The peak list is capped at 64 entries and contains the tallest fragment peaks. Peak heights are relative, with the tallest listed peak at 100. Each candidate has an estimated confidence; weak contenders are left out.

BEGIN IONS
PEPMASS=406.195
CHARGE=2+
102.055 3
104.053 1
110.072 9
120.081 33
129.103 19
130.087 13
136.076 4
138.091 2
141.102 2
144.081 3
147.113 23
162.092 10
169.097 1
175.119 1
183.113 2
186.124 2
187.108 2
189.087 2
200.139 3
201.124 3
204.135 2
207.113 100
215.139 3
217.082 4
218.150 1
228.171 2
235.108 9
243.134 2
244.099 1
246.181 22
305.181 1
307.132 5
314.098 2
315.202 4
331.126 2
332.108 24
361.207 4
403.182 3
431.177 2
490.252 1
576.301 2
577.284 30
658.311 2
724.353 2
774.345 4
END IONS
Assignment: SFSEN[Deamidated]VK
Match confidence: confident
Calculated monoisotopic mass: 810.3759 Da
Share of listed intensity explained: 79%
Cleavages seen: 6 of 6
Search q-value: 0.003
Source protein: Transketolase (tkt, P45694)
Protein positions: 197-203
Taxon: Bacillus subtilis
Observed mass: 810.375 Da
Stretches of unproven order: none
Matched peaks:
207.113,a2
120.081,F immonium
577.284,y5
332.108,internal-SEN[Deamidated]
147.113,y1
246.181,y2
129.103,y1-H2O
130.087,y1-NH3
235.108,b2
217.082,internal-SE
361.207,y3
102.055,E immonium
189.087,internal-SE-CO
228.171,y2-H2O
314.098,internal-SEN[Deamidated]-H2O
431.177,internal-SEN[Deamidated]V
724.353,y6
490.252,y4

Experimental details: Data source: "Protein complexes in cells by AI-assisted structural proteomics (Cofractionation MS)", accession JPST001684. Organism(s): Bacillus subtilis subsp. subtilis str. 168. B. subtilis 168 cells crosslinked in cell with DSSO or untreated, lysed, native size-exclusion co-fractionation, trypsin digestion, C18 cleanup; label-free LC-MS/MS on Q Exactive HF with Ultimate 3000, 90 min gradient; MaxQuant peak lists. Sample conditions: strain: 168. Enzyme: trypsin.